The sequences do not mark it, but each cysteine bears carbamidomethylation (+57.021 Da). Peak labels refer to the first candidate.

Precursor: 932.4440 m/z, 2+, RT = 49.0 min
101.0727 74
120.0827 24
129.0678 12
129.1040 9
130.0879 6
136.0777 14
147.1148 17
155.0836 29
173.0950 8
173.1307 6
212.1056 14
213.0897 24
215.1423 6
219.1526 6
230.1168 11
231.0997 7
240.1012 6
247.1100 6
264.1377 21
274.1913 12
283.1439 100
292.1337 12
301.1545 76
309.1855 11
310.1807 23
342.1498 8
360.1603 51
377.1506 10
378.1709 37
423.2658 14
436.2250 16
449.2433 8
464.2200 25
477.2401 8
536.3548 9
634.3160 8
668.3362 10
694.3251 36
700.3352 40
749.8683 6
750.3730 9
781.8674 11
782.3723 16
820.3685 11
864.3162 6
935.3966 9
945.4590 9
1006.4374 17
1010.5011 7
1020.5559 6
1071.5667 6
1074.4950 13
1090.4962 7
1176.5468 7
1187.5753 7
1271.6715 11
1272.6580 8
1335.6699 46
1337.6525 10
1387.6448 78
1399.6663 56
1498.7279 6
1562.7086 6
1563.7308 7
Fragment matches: y7+ 820.3685, y8+ 935.3966, y9+ 1006.4374, y11+ 1176.5468, y13+ 1387.6448, y13++ 694.3251, b2+ 231.0997, b3+ 378.1709, b4+ 477.2401, b2-H2O+ 213.0897, b3-H2O+ 360.1603, a4+ 449.2433, Imm-F 120.0827
Ranking: {"ETFVPNGLADADVECAR": "probable, 90%"}
Mods: only the fixed ones
Elemental formula: C78H122N22O29S
Mass error: +14.2 ppm
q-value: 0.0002
Source protein: Glucosamine-6-phosphate deaminase (nagB, A0AAW9K6A6)
Residues: 91-107
Taxon: Carnobacterium maltaromaticum
Order not fixed by the main ion series: E1-T2, P5-N6, G7-L8, A11-R17

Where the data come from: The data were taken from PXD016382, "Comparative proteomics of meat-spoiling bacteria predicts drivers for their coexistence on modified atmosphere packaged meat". The protease here was trypsin. Which instrument and fragmentation? Q Exactive HF-X and HCD.